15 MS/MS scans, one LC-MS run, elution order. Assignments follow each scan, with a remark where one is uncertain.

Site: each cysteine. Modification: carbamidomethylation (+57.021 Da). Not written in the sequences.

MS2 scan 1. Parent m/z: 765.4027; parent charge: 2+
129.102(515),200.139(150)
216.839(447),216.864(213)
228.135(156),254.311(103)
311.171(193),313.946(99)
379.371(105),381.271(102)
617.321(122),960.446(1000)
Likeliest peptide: NITLKPMDIEEAR [strong, 90%]
Theoretical neutral mass: 1528.7919 Da
Bond coverage: 3 of 12
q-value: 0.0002
Protein's organism: Streptococcus mutans
Order not fixed by the main ion series: N1-I2, T3-K5, P6-D8, I9-R13
Peak annotations:
mz,ion
960.446,y8
311.171,b3-H2O
228.135,b2
200.139,a2
617.321,y5

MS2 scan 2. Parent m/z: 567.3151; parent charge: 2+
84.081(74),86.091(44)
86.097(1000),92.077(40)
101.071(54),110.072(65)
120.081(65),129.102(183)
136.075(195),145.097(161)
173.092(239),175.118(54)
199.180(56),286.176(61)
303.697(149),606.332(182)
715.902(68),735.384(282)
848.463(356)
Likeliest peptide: TAIIEGFVQR [strong, 90%]
Theoretical neutral mass: 1132.6241 Da
Bond coverage: 5 of 9
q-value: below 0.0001
Protein's organism: Streptococcus mutans
Order not fixed by the main ion series: T1-A2, G6-Q9
Peak annotations:
mz,ion
86.097,imm L/I
848.463,y7
735.384,y6
173.092,b2
606.332,y5
145.097,a2
120.081,imm F
286.176,b3
101.071,imm Q
175.118,y1

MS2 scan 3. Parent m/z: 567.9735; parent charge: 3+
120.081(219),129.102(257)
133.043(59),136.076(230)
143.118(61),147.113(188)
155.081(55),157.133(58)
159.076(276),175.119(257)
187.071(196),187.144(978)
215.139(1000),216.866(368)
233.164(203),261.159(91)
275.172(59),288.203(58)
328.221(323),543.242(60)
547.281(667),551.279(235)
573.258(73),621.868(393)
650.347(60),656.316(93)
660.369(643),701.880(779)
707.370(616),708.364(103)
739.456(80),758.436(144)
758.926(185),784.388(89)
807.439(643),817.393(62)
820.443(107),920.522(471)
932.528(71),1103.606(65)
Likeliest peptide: DAICSNTALVNVIRR [strong, 90%]
Theoretical neutral mass: 1700.8992 Da
Bond coverage: 4 of 14
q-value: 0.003
Protein's organism: Streptococcus mutans
Order not fixed by the main ion series: D1-A2, S5-R14
Peak annotations:
mz,ion
701.880,y12^2
621.868,y11^2
159.076,a2
175.119,y1
187.071,b2
739.456,y6-NH3
133.043,imm C(cam)

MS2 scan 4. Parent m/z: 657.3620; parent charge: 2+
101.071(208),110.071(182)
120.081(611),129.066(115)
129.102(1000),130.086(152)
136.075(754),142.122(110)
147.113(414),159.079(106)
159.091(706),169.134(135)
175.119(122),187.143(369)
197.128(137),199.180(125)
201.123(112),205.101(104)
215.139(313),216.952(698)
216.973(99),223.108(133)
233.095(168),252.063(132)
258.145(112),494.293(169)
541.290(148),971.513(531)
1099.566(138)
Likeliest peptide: ITQSNLYSFLK [strong, 90%]
Theoretical neutral mass: 1312.7027 Da
Bond coverage: 4 of 10
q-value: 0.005
Protein's organism: Streptococcus mutans
Order not fixed by the main ion series: I1-T2, S4-Y7, S8-L10
Peak annotations:
mz,ion
129.102,y1-H2O
136.075,imm Y
120.081,imm F
971.513,y8
147.113,y1
187.143,a2
215.139,b2
101.071,imm Q
494.293,y4
130.086,y1-NH3
541.290,y9-H2O^2
1099.566,y9
197.128,b2-H2O

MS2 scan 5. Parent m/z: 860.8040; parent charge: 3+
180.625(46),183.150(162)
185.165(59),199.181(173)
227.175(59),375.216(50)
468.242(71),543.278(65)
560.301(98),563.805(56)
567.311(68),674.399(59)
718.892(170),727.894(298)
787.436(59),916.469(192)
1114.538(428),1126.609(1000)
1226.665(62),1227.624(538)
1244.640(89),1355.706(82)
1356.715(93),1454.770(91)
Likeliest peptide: EATLIRDGEEIKVPIEQVQIGDK [strong, 90%]
Theoretical neutral mass: 2579.3806 Da
Bond coverage: 7 of 22
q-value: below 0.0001
Protein's organism: Streptococcus mutans
Order not fixed by the main ion series: E1-E10, P14-I15, Q17-V18, Q19-K23
Peak annotations:
mz,ion
1126.609,y10
1227.624,b11
1114.538,b10
727.894,b13^2
916.469,y8
199.181,LI-CO internal
718.892,b13-H2O^2
560.301,y5
1356.715,b12 isotope
1454.770,b13
1355.706,b12
468.242,PIEQ internal
567.311,PIEQV internal
543.278,y5-NH3
787.436,y7
227.175,LI internal
563.805,y10^2

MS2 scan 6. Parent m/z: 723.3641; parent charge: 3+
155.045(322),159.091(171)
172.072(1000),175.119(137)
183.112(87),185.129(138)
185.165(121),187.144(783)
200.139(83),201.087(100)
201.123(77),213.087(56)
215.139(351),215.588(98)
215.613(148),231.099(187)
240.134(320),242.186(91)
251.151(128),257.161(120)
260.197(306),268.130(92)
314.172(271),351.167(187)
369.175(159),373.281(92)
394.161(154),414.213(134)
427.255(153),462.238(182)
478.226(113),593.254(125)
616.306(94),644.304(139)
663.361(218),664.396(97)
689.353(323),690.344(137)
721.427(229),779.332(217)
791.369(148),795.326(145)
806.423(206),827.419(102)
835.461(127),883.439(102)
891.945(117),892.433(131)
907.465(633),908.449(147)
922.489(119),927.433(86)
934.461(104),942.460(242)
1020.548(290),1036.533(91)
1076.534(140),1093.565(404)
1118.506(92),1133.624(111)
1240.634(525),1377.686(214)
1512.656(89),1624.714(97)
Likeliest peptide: GNITEYLHFGNSNGGSFILK [very strong, 99%]
Theoretical neutral mass: 2167.0698 Da
Bond coverage: 14 of 19
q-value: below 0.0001
Protein's organism: Streptococcus mutans
Order not fixed by the main ion series: G1-N2, Y6-L7, G15-F17, L19-K20
Peak annotations:
mz,ion
172.072,b2
187.144,y3^2
1240.634,y12
1093.565,y11
215.139,IT internal
689.353,y13^2
155.045,b2-NH3
260.197,y2
942.460,y17^2
721.427,y7
1377.686,y13
231.099,TE internal
369.175,b4-NH3
394.161,TEY internal
1076.534,y11-NH3
414.213,YLH internal
251.151,LH internal
835.461,y8
257.161,a3
922.489,y9
891.945,y16^2
827.419,y15^2
883.439,y16-NH3^2
664.396,y6
268.130,b3-NH3
373.281,y3
242.186,y2-H2O
1036.533,y10
213.087,TE-H2O internal

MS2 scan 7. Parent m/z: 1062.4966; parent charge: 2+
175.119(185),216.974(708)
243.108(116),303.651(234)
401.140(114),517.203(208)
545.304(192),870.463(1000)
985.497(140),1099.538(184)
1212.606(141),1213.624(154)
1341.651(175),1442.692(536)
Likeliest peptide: EYGNAFTELNDPIDQLER [strong, 90%]
Theoretical neutral mass: 2122.9807 Da
Bond coverage: 8 of 17
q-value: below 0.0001
Protein's organism: Streptococcus mutans
Order not fixed by the main ion series: E1-F6, P12-D14, Q15-E17
Peak annotations:
mz,ion
870.463,y7
1442.692,y12
517.203,b5-H2O
545.304,y4
175.119,y1
1099.538,y9
1341.651,y11
1212.606,y10
985.497,y8
243.108,GNA internal

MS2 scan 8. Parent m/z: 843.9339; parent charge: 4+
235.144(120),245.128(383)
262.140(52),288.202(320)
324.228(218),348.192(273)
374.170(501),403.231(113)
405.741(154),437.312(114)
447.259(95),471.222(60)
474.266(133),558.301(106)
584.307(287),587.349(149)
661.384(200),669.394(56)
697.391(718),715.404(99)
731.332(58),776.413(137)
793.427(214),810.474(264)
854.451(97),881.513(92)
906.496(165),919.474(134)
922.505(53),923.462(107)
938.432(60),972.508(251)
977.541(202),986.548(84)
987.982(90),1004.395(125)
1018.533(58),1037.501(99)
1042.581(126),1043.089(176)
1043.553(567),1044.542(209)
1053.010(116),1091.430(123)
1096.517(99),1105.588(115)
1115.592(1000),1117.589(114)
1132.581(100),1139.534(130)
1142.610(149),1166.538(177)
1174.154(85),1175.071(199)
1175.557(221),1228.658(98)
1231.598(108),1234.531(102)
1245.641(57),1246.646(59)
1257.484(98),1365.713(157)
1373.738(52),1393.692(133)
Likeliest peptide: TIPFEPILLASSEETTYDHIPEIDSAKIDK [strong, 90%]
Theoretical neutral mass: 3371.7024 Da
Bond coverage: 12 of 29
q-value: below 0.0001
Protein's organism: Streptococcus mutans
Order not fixed by the main ion series: T1-L8, S11-E13, T15-D18, E22-I23, S25-I28, D29-K30
Peak annotations:
mz,ion
1115.592,y10
697.391,PFEPIL internal
374.170,PFE internal
584.307,PFEPI internal
324.228,PIL internal
661.384,y6
1175.071,y21^2
1166.538,y21-NH3^2
1365.713,y12
776.413,y7
1139.534,y20^2
437.312,PILL internal
1231.598,y22^2
923.462,y16^2
558.301,y10^2
1228.658,y11
987.982,y17^2
471.222,PFEP internal
1018.533,y9
262.140,y2
Probable co-eluting peptide: EHFPEVQAVEMEGAAIAQAAYAAK/3 at m/z 844.41, with y9 906.496, b8 938.432, y10 977.541, b9 1037.501

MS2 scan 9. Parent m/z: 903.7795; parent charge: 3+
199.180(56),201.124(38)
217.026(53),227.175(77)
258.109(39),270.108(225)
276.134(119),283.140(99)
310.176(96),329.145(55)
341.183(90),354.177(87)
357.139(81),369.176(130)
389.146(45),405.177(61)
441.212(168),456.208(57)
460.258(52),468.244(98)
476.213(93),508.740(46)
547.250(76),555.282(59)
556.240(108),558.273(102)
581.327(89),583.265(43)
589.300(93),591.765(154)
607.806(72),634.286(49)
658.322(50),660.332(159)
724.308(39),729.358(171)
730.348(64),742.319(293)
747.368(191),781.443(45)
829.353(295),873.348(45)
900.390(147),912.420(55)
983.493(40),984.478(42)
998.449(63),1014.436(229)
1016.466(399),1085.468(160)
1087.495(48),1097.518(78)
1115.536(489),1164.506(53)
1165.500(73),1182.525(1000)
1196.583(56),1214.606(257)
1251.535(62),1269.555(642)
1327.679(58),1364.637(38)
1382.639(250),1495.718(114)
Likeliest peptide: IAFQEASPGDVVLLSPANASWDMYK [very strong, 99%]
Theoretical neutral mass: 2708.3156 Da
Bond coverage: 18 of 24
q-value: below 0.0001
Protein's organism: Streptococcus mutans
Order not fixed by the main ion series: I1-Q4, P8-D10, Y24-K25
Peak annotations:
mz,ion
1182.525,y10
1269.555,y11
1115.536,b11
1016.466,b10
829.353,y6
742.319,y5
1214.606,b12
1382.639,y12
1014.436,y8
270.108,y4-NH3^2
747.368,b7
729.358,b7-H2O
441.212,y3
1085.468,y9
660.332,b6
591.765,y10^2
900.390,y7
369.176,PGDV internal
276.134,FQ internal
1495.718,y13
556.240,y4
283.140,PAN internal
468.244,PGDVV internal
310.176,y2
589.300,b5
476.213,AFQE internal
581.327,PGDVVL internal
354.177,PANA internal
357.139,SPGD internal
1097.518,b11-H2O
227.175,LL internal
1165.500,y10-NH3
730.348,b7-NH3
998.449,b10-H2O
1251.535,y11-H2O
405.177,FQE internal
1327.679,b13
199.180,LL-CO internal
1196.583,b12-H2O
329.145,QEA internal
1164.506,y10-H2O
460.258,b4
389.146,SWD internal
724.308,y5-H2O
258.109,QE internal
201.124,LS internal
1364.637,y12-H2O

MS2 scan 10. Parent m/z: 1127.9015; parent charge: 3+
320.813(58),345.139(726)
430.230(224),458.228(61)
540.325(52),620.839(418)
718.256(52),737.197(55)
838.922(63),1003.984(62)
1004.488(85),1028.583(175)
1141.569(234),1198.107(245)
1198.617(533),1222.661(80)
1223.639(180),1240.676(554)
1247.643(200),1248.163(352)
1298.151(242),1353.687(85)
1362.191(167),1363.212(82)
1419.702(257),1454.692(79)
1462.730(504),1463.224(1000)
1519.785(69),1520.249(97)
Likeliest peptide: TENISNQTVIYILSESFSDPDRVQGVNLSR [strong, 90%]
Theoretical neutral mass: 3380.6848 Da
Bond coverage: 10 of 29
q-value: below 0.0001
Order not fixed by the main ion series: T1-N3, S5-N6, Y11-E15, S16-D19, P20-D21, R22-R30
Peak annotations:
mz,ion
1463.224,y26^2 isotope
345.139,b3
1240.676,y11
1198.617,y21^2 isotope
1462.730,y26^2
620.839,y11^2
1198.107,y21^2
1298.151,y23^2
1141.569,y20^2
430.230,a4
1247.643,y22^2
1223.639,y11-NH3
1028.583,y9
1362.191,y24^2
1353.687,y24-NH3^2
1222.661,y11-H2O
838.922,y15^2
458.228,b4

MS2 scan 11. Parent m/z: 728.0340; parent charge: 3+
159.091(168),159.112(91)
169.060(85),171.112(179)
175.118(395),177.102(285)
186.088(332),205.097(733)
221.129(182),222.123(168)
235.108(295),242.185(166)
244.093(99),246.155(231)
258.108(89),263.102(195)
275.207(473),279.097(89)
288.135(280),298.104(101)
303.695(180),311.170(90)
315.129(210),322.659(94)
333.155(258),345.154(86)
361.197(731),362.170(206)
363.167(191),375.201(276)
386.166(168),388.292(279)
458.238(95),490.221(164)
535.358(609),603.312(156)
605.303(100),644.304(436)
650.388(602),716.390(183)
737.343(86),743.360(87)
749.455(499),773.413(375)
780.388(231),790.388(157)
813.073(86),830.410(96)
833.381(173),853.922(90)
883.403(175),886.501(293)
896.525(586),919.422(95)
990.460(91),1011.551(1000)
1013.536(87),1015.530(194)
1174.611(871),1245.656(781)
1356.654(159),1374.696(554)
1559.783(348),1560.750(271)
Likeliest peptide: FGIGTFGQEAYDFVDFLKK [very strong, 99%]
Theoretical neutral mass: 2181.0783 Da
Bond coverage: 14 of 18
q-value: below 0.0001
Protein's organism: Streptococcus mutans
Order not fixed by the main ion series: F1-G2, I3-G4, G7-Q8
Peak annotations:
mz,ion
1011.551,y8
1174.611,y9
1245.656,y10
205.097,b2
535.358,y4
650.388,y5
896.525,y7
1374.696,y11
749.455,y6
275.207,y2
1559.783,y13
186.088,GQ internal
235.108,AY internal
177.102,a2
388.292,y3
375.201,b4
333.155,FGQ internal
780.388,y13^2
315.129,GQE internal
362.170,DFV internal
263.102,DF internal
363.167,GTFG internal
171.112,GI internal
386.166,GQEA internal
242.185,LK internal
790.388,b8-H2O
605.303,b6-H2O
458.238,b5-H2O
919.422,b9-H2O
990.460,b10-H2O
853.922,y14^2
258.108,QE internal
279.097,YD internal
743.360,y12-NH3^2

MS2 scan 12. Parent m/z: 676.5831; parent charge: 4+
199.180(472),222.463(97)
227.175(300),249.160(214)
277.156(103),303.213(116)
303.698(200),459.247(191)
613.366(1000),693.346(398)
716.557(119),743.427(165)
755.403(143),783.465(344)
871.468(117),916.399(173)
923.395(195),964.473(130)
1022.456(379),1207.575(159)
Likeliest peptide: ILYLQEIFSEEMGKVDDSFFHR [strong, 90%]
Theoretical neutral mass: 2702.3050 Da
Bond coverage: 6 of 21
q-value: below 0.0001
Protein's organism: Streptococcus mutans
Order not fixed by the main ion series: Y3-M12, G13-K14, S18-F19, F20-R22
Peak annotations:
mz,ion
613.366,b5-H2O
199.180,a2
693.346,y5
1022.456,y8
227.175,b2
249.160,LY-CO internal
923.395,y7
459.247,y3
1207.575,y10
277.156,LY internal

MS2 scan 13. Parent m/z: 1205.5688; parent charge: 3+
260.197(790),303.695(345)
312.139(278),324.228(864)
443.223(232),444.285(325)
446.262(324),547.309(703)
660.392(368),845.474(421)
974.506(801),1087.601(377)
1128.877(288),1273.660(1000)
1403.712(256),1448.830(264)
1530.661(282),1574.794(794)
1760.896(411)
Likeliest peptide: MTPILCCGESLETYEAGKTAEWIEGQITADLK [strong, 90%]
Theoretical neutral mass: 3613.6990 Da
Bond coverage: 8 of 31
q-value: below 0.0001
Protein's organism: Streptococcus mutans
Order not fixed by the main ion series: M1-K18, T19-W22, G25-Q26, A29-D30, L31-K32
Peak annotations:
mz,ion
324.228,PIL internal
974.506,y9
1574.794,y14
260.197,y2
547.309,y5
845.474,y8
1087.601,y10
660.392,y6
446.262,y4
312.139,b3-H2O

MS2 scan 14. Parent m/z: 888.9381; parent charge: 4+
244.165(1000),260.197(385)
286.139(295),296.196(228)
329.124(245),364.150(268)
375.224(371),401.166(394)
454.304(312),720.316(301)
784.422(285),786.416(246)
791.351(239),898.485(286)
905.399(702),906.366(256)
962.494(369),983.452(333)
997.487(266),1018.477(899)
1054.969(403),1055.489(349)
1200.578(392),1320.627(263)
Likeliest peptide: TFDEQVANLVTILDGYFEGGGQHVNLNVM(+15.99)DLK [strong, 90%]
Theoretical neutral mass: 3551.7242 Da
Bond coverage: 10 of 31
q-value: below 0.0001
Protein's organism: Streptococcus mutans
Order not fixed by the main ion series: T1-D3, E4-V6, V10-L13, G15-V24, N25-M29, L31-K32
Peak annotations:
mz,ion
1018.477,b9
905.399,b8
1054.969,y19^2
1200.578,b11-H2O
260.197,y2
375.224,y3
962.494,y8
720.316,b6
286.139,LDG internal
364.150,b3
997.487,y18^2
791.351,b7

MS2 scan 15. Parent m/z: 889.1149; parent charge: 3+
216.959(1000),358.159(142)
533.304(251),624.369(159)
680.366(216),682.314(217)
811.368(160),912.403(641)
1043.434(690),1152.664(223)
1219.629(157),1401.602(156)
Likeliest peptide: GILGELQLSQIIEDIMTESQYER [weak, 60%]
Peak annotations:
mz,ion
1043.434,y8
912.403,y7
1152.664,b11
682.314,y5
811.368,y6
358.159,IED internal

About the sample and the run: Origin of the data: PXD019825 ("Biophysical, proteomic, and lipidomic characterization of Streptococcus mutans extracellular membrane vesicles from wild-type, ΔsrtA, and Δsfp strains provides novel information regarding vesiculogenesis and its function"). Organism: Streptococcus mutans serotype C. Sample conditions: material: cytoplasmic membrane; medium: Terleckyj defined medium; genotype: srtA deletion. The proteins had been digested by trypsin. MS/MS acquired on Q Exactive HF.